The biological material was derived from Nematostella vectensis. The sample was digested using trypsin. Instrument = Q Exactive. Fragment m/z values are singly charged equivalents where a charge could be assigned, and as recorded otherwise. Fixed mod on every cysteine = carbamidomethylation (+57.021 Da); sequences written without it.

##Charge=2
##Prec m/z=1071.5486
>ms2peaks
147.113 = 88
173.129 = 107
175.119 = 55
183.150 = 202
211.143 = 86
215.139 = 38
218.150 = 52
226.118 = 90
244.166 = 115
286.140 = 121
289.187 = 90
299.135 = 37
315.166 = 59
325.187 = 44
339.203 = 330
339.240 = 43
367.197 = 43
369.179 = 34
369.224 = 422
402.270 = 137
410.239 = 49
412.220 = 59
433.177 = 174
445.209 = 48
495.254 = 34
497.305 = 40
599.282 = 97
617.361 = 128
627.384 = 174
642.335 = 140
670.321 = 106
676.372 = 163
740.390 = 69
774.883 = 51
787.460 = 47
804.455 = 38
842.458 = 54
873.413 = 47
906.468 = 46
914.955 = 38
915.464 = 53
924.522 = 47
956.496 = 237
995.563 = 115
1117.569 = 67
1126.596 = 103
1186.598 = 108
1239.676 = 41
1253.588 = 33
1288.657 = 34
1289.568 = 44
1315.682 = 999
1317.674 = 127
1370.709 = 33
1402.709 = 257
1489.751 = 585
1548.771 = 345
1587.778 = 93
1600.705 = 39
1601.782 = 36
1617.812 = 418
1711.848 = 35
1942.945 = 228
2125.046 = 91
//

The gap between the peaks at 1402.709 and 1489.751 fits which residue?
Delta = 87.042; match: serine (S) (residue mass 87.032).

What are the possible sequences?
{"LSNPIQSSPYVNTVCLPPR": "fairly confident, 90%"}

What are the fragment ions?
| m/z | ion |
|---|---|
| 1315.68 | y11 |
| 1489.75 | y13 |
| 369.22 | y3 |
| 1617.81 | y14 |
| 339.20 | internal PIQ |
| 1402.71 | y12 |
| 956.50 | y8 |
| 183.15 | internal PI-CO |
| 642.34 | y5 |
| 1186.60 | b11 |
| 173.13 | a2 |
| 211.14 | internal PI |
| 740.39 | b7 |
| 315.17 | b3 |
| 412.22 | b4 |
| 175.12 | y1 |
| 842.46 | y7 |
| 906.47 | b9-H2O |
| 325.19 | internal NPI |
| 299.14 | internal SNP |

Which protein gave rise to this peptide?
Peptidase S1 domain-containing protein (NEMVEDRAFT_v1g26281, A7S377), residues 77 to 95.